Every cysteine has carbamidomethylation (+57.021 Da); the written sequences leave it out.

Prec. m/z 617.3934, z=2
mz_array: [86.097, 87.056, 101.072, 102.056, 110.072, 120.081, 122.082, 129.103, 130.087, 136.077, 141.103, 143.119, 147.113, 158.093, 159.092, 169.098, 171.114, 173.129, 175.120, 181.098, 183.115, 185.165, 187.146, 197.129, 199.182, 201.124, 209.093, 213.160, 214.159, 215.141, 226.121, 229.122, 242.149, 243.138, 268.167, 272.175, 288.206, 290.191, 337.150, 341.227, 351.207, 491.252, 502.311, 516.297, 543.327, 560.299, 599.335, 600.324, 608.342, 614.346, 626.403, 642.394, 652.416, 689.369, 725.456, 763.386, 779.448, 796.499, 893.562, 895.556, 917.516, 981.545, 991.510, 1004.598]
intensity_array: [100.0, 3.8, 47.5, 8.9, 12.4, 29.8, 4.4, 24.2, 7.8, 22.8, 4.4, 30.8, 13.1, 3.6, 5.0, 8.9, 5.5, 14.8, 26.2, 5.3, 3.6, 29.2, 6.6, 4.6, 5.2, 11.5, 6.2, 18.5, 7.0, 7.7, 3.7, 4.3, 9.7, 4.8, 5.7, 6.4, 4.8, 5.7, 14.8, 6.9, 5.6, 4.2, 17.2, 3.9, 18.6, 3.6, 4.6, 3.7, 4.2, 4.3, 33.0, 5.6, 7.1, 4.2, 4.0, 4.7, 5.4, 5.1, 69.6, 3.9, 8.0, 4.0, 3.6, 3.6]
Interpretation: VLQPAVPVAALR - secure
Modified residues: none | Molecular formula: C57H100N16O14 | Explained intensity: 46% | Protein: F-box/LRR-repeat protein 8 (FBXL8, Q96CD0) | Protein's organism: Homo sapiens | Precursor neutral mass: 1232.772 Da
Interpreted peaks:
* 175.120 = y1
* 288.206 = y2
* 626.403 = y6
* 725.456 = y7
* 796.499 = y8
* 893.562 = y9
* 213.160 = b2
* 158.093 = y1-NH3
* 1004.598 = y10-NH3
* 185.165 = a2
* 242.149 = int(VAA)
* 268.167 = int(PAV)
* 86.097 = imm L/I
* 101.072 = imm Q

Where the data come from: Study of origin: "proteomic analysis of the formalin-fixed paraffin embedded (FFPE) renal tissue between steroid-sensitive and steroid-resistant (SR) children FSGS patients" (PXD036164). Species: Homo sapiens. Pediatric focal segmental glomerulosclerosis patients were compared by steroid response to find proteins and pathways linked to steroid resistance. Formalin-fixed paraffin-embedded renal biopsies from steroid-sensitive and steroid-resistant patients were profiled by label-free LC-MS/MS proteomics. Recorded for this sample: material: kidney biopsy, formalin-fixed paraffin-embedded; clinical group: focal segmental glomerulosclerosis (children). Enzyme used for proteolysis: trypsin. The spectra come from Q Exactive HF, and fragmentation was by HCD.